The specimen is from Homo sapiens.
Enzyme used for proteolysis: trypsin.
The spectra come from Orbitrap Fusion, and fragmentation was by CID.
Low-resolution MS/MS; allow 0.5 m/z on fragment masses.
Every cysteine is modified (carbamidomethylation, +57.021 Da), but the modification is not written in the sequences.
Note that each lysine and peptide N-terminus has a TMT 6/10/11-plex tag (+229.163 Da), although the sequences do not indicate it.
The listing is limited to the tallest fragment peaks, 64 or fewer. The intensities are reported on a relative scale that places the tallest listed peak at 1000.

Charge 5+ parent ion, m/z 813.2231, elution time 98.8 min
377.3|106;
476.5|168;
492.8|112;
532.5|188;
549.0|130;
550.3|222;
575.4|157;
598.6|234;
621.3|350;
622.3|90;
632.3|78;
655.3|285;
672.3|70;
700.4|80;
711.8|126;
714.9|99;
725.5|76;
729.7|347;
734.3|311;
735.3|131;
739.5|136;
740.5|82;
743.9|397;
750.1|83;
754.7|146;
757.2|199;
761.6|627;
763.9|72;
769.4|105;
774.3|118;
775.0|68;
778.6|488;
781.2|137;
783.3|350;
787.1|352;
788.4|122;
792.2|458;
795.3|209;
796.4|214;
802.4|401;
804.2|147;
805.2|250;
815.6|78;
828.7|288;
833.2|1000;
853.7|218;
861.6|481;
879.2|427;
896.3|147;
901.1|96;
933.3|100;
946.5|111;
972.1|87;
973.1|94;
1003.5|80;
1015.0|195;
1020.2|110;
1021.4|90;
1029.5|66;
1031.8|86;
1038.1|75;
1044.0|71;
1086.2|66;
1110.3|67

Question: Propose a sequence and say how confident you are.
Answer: KNNPAIVIIGNNGQIHYDHQNDGASQALASCQR
Conf.: 0.99

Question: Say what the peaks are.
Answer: [(879.2, "y16^2"), (621.3, "y5"), (734.3, "y6"), (805.2, "y7"), (598.6, "b7^2"), (550.3, "y4"), (735.3, "y6 isotope"), (549.0, "b6^2"), (711.8, "b9^2"), (946.5, "b14^2"), (933.3, "y8"), (714.9, "b16^3"), (622.3, "y5 isotope"), (632.3, "y12^2"), (815.6, "b3"), (1044.0, "b25^3"), (1110.3, "b27^3"), (1086.2, "y19^2"), (1029.5, "y18^2")]

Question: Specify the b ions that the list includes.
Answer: b3, b6, b7, b9, b14, b16, b25 and b27.

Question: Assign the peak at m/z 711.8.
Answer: m/z 711.8 = b9^2; the first 9 residues (KNNPAIVII), charge 2+.

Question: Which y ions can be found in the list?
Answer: y4, y5, y6, y7, y8, y12, y16, y18 and y19.

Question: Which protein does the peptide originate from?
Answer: Protein ERGIC-53 (LMAN1, P49257), residues 160 to 192.